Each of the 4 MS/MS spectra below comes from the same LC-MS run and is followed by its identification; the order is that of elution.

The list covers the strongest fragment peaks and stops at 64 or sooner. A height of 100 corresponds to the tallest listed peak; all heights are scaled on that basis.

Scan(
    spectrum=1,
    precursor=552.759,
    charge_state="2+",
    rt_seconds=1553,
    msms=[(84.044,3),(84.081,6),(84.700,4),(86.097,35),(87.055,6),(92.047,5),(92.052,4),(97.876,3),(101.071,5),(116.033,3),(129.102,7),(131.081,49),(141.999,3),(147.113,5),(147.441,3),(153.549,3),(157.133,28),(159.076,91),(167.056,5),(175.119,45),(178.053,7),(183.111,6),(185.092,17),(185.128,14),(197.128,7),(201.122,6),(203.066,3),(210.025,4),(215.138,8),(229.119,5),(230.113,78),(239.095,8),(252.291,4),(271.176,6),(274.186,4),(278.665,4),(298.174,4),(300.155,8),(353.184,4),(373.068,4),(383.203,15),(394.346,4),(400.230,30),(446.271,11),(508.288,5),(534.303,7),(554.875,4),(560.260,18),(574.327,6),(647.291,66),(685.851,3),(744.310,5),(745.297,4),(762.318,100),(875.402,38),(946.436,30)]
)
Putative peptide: SAALDSC(cam)PQR
Posterior probability: 0.99
Competing matches: n/a
Modifications: carbamidomethylation on C7
Intensity explained: 79%
Bond coverage: 7 of 9
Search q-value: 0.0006
Peaks accounted for:
- imm Q-NH3, 84.044
- imm L/I, 86.097
- imm Q, 101.071
- a2, 131.081
- AL-CO internal, 157.133
- b2, 159.076
- y1, 175.119
- AL internal, 185.128
- LD-CO internal, 201.122
- DS internal, 203.066
- LD internal, 229.119
- b3, 230.113
- ALD internal, 300.155
- y3-NH3, 383.203
- y3, 400.230
- y4, 560.260
- y5, 647.291
- y6-H2O, 744.310
- y6-NH3, 745.297
- y6, 762.318
- y7, 875.402
- y8, 946.436

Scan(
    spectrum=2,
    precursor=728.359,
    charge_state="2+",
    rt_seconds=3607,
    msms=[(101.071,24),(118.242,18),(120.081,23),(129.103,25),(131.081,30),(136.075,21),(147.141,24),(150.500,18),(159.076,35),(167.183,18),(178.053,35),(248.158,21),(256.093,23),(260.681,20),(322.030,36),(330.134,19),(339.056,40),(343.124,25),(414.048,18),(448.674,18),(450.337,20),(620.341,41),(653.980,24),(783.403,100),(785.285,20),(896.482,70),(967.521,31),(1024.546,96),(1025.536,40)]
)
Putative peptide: SASDAGALYGSVTTR
Posterior probability: 0.90
Competing matches: n/a
Modifications: none
Intensity explained: 48%
Bond coverage: 6 of 14
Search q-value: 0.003
Peaks accounted for:
- a2, 131.081
- imm Y, 136.075
- b2, 159.076
- b4-H2O, 343.124
- y6, 620.341
- y7, 783.403
- y8, 896.482
- y9, 967.521
- y10, 1024.546

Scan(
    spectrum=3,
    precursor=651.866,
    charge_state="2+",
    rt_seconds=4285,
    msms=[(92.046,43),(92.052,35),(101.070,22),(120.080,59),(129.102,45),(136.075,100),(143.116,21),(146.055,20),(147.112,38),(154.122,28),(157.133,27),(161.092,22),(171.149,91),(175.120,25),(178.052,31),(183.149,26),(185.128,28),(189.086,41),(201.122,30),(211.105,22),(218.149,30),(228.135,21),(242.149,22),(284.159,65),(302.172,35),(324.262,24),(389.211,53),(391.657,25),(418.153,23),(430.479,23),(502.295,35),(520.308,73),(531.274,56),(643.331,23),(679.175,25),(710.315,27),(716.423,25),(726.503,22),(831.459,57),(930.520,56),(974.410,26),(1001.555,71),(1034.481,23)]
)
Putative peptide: TSIAVDTILNQK
Posterior probability: 0.99
Competing matches: n/a
Modifications: none
Intensity explained: 35%
Bond coverage: 8 of 11
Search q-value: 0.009
Peaks accounted for:
- imm Q, 101.070
- y1-H2O, 129.102
- y1, 147.112
- a2, 161.092
- b2, 189.086
- b3-H2O, 284.159
- b3, 302.172
- y3, 389.211
- y4, 502.295
- y6, 716.423
- y7, 831.459
- y8, 930.520
- y9, 1001.555

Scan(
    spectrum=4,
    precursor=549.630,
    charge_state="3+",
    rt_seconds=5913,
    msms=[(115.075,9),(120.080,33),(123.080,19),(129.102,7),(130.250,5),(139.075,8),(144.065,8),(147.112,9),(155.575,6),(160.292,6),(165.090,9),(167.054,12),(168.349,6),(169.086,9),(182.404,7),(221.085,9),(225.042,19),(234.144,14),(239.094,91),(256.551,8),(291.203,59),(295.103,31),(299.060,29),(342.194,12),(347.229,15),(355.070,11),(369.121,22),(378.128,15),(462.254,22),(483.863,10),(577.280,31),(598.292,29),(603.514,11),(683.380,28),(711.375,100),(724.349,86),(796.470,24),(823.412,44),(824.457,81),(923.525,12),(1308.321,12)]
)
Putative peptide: DTGRPALIVFDDLSK
Posterior probability: 0.99
Competing matches: n/a
Modifications: none
Intensity explained: 56%
Bond coverage: 9 of 14
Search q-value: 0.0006
Peaks accounted for:
- imm F, 120.080
- y1-H2O, 129.102
- y1, 147.112
- y2, 234.144
- y3, 347.229
- FDD internal, 378.128
- y4, 462.254
- y5, 577.280
- b6, 598.292
- a7, 683.380
- b7, 711.375
- y6, 724.349
- a8, 796.470
- y7, 823.412
- b8, 824.457
- b9, 923.525

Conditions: Proteins were cut into peptides with trypsin. Fragmentation: HCD; instrument: Q Exactive.